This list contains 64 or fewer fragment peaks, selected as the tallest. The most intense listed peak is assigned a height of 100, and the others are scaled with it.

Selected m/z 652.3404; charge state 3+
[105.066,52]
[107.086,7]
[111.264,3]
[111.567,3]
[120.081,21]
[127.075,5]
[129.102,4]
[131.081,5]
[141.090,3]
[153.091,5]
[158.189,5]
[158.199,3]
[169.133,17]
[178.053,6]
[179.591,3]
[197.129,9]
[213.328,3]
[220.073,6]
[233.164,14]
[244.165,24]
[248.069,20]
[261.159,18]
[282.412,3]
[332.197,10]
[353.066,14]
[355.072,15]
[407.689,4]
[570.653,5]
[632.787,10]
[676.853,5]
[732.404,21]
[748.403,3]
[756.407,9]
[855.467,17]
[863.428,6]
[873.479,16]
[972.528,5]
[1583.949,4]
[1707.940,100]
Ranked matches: {"SC[Carbamidomethyl]PVVQSSQHLFLDLPK": "low, 60%", "other": "low, 40%"}
Neutral mass: 1953.999 Da
Ions assigned: y2 = 244.165 | y13²⁺ = 756.407 | y15 = 1707.940 | b2 = 248.069 | y1-H2O = 129.102 | a2 = 220.073 | Imm-F = 120.081

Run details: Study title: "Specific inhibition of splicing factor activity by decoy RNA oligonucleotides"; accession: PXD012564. The sample derives from Homo sapiens. Sample details: strain: HEK293; material: nuclear extract; extract: biotinylated RNA oligonucleotide pull-down. Cleaved with trypsin. Instrument | Q Exactive. The software merged each recognised isotope cluster into one peak at charge 1.